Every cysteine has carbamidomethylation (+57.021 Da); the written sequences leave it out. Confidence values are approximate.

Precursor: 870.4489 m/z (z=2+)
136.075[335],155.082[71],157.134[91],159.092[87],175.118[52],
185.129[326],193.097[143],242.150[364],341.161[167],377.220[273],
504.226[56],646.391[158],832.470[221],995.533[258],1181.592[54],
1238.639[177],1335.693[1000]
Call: LAGYPGWYWTVTVAR, 99%
PTMs: none
Elemental formula: C85H118N20O20
Calculated monoisotopic mass: 1738.8831 Da
Explained intensity: 88%
Backbone bonds with an ion: 8 of 14
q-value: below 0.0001
Residues the ladder does not order: L1-A2, G6-W7, T10-A14
Identified fragments: y11 at 1335.693 | b3 at 242.150 | Imm-Y at 136.075 | b2 at 185.129 | y8 at 995.533 | y7 at 832.470 | y10 at 1238.639 | int(PGW) at 341.161 | y6 at 646.391 | a2 at 157.134 | Imm-W at 159.092 | int(PG) at 155.082 | int(YPGW) at 504.226 | y1 at 175.118

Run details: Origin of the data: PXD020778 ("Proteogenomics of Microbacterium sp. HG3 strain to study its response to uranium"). The biological material was derived from Microbacterium sp. Sample conditions: strain: HG3. The enzyme used for digestion was trypsin. The measurements were made on Q Exactive HF.